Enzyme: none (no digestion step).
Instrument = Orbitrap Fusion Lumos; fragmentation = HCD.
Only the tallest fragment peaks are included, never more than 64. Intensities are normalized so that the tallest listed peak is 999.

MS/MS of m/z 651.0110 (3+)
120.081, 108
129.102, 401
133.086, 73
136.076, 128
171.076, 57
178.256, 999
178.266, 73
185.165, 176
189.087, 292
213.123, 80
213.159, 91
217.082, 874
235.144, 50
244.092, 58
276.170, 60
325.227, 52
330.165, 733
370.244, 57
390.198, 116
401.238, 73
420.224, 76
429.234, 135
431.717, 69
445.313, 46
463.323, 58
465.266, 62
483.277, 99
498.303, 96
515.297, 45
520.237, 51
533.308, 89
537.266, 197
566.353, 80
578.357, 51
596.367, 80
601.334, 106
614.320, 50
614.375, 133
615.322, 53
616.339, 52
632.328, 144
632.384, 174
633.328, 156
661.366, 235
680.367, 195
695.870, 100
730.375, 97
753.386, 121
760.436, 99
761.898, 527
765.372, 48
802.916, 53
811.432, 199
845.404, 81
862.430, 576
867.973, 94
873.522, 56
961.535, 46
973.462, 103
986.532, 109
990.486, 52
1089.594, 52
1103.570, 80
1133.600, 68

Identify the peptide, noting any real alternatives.
SELVYGAKLQPLDFKEN (confidence 99%)

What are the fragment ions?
{"b2+": 217.08, "b3+": 330.17, "y7+": 862.43, "y13++": 761.90, "a2+": 189.09, "y14++": 811.43, "y4+": 537.27, "y12++": 680.37, "int. LV-CO": 185.17, "b4+": 429.23, "imm(Y)": 136.08, "y13-NH3++": 753.39, "y3+": 390.20, "imm(F)": 120.08, "int. PLDFK": 601.33, "y8-NH3+": 973.46, "int. PLDFKE": 730.38, "y15++": 867.97, "int. LV": 213.16, "y7-NH3+": 845.40, "y9+": 1103.57, "int. YGAK": 420.22, "a4+": 401.24, "y7++": 431.72, "int. FK": 276.17, "y2-H2O+": 244.09, "int. KLQ": 370.24, "y14-NH3++": 802.92, "y8+": 990.49, "y10++": 616.34, "b10+": 1089.59, "y4-NH3+": 520.24, "y6+": 765.37, "b9+": 961.54}

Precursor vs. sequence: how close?
That is an error of +0.7 ppm, since the calculated m/z is 651.0106.

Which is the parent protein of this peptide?
Antithrombin-III (SERPINC1, P01008), residues 194 to 210.

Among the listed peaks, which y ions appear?
y3, y4, y6, y7, y8, y9, y10, y12, y13, y14 and y15.

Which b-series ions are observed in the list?
b2, b3, b4, b9 and b10.